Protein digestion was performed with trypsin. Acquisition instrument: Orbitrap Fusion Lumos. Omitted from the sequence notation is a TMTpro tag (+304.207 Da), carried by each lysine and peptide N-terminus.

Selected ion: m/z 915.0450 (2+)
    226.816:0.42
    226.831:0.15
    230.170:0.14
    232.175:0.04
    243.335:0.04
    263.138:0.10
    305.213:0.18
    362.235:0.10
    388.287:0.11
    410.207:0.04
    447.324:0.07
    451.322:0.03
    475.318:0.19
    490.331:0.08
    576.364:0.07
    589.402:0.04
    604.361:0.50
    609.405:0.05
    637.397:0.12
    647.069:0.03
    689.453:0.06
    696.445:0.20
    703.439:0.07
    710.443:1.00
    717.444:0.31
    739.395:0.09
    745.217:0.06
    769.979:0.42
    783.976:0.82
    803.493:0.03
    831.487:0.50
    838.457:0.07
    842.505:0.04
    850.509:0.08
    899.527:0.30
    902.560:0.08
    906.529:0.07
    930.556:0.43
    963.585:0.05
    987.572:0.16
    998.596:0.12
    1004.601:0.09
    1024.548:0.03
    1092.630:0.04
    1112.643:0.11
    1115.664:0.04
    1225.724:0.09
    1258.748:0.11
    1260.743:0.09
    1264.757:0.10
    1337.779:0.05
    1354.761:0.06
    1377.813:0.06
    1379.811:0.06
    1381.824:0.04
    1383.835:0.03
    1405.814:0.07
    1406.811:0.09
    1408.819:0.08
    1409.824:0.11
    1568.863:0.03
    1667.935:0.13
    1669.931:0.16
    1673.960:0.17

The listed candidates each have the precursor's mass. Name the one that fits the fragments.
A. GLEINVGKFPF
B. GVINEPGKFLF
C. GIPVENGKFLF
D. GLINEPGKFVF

Option A, GLEINVGKFPF. Per candidate, the matched b and y ions number 17 for A, 1 for B, 3 for C and 5 for D.

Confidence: 0.99
Matched peaks: [(710.443, "b8^2"), (783.976, "b9^2"), (831.487, "b5"), (604.361, "b3"), (930.556, "b6"), (717.444, "b4"), (899.527, "y5"), (475.318, "b2"), (305.213, "whole tag"), (987.572, "b7"), (637.397, "GKF internal"), (998.596, "y6"), (1112.643, "y7"), (263.138, "y2"), (362.235, "b1"), (1225.724, "y8"), (490.331, "GK internal"), (902.560, "a6"), (576.364, "a3"), (447.324, "a2"), (906.529, "parent-NH3^2"), (703.439, "NVGK internal"), (689.453, "a4"), (1354.761, "y9"), (842.505, "y4"), (410.207, "y3"), (803.493, "a5")]